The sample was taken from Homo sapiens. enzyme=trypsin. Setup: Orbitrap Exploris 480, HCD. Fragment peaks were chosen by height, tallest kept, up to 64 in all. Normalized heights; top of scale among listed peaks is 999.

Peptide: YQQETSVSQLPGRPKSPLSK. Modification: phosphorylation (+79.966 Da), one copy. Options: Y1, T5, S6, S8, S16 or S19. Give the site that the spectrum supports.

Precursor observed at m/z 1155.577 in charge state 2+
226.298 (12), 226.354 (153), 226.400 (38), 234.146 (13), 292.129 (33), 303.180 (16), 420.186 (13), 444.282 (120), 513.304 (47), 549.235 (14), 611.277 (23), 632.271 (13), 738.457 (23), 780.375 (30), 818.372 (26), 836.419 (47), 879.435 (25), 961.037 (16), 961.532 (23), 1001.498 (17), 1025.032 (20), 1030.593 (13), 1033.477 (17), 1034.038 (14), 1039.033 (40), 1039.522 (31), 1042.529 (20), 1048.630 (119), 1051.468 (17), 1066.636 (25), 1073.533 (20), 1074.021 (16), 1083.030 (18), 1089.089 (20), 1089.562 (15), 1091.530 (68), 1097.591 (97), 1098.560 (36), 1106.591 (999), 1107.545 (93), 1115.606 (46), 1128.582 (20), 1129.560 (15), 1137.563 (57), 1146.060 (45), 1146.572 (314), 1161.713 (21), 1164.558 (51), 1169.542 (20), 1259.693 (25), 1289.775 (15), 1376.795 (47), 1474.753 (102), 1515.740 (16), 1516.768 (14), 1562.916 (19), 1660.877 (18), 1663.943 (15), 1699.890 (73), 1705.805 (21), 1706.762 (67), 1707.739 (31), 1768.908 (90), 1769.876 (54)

Agreement with y2 at 234.146 and y4 at 444.282 is found for S16 but not for S19. Ion evidence (y7 at 836.419, b10 at 1164.558 and b15 at 1699.890) fits S16, not S8. S16 accounts for b10 at 1164.558, b13 at 1474.753 and b15 at 1699.890, which S6 cannot do. The residue carrying it is S16: YQQETSVSQLPGRPKS[+79.9663]PLSK.

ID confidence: 99%
Interpreted peaks:
ion	m/z
y2	234.15
b2	292.13
b3	420.19
y4	444.28
y5-H3PO4	513.30
b4	549.24
y5	611.28
b5-H2O	632.27
y7-H3PO4	738.46
b7-H2O	818.37
y7	836.42
y18-H3PO4++	961.04
y18-H3PO4++ 13C	961.53
y18-NH3++	1001.50
b9-H2O	1033.48
y10-H3PO4	1048.63
b9	1051.47
b19-H2O++	1073.53
b19-NH3++	1074.02
precursor-H3PO4++	1106.59
y10-H2O	1128.58
y10-NH3	1129.56
precursor-H2O++	1146.57
y11-H3PO4	1161.71
b10	1164.56
y11	1259.69
y12-H3PO4	1289.78
y13-H3PO4	1376.80
b13	1474.75
y15-H3PO4	1562.92
y15	1660.88
y16-H3PO4	1663.94
b15	1699.89
b16-H3PO4	1768.91